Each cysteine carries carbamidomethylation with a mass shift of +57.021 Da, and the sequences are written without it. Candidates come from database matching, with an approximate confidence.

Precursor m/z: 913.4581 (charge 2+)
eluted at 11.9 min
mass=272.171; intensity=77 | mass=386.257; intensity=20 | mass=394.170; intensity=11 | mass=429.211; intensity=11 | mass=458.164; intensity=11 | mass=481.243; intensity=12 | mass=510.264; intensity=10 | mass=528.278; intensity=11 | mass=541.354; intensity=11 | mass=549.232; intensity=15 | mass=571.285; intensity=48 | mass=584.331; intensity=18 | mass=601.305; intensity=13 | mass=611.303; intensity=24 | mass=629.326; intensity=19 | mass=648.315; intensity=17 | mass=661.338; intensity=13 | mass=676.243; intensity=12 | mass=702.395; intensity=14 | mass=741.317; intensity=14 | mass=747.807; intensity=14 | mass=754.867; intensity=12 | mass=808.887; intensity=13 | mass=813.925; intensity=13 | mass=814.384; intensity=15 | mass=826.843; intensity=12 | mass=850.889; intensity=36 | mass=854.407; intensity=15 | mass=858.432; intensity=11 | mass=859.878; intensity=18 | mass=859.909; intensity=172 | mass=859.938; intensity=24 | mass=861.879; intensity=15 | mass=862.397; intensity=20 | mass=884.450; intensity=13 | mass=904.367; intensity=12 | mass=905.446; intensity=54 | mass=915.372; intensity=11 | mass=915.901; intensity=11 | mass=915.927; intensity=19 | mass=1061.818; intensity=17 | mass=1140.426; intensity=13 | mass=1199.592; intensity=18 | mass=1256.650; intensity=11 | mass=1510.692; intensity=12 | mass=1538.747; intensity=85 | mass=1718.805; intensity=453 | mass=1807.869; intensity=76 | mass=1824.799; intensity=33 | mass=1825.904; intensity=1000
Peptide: TVNVNTPGQSEKPSDPR [fairly confident]
PTMs: none; Chemical formula: C75H124N24O29; Calculated mass: 1824.8966 Da; Bond coverage: 4 of 16; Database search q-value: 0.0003; Protein: Zinc finger CCCH domain-containing protein 4 (Zc3h4, Q6ZPZ3); Species: Mus musculus; Measured neutral mass: 1824.902 Da
Peak labels: y2 at 272.171; b5-H2O at 510.264; b5 at 528.278; y5 at 571.285; b6-H2O at 611.303; b6 at 629.326; y16-NH3^2 at 854.407; p at 1825.904

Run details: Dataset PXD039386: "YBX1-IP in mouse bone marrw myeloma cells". Source species: Mus musculus. Sample conditions: material: bone marrow myeloma cells; treatment: immunoprecipitation with anti-YBX1 antibody; extract: YBX1 immunoprecipitate, in-gel trypsin digest. The proteins were cleaved with trypsin. Setup: Q Exactive HF, CID.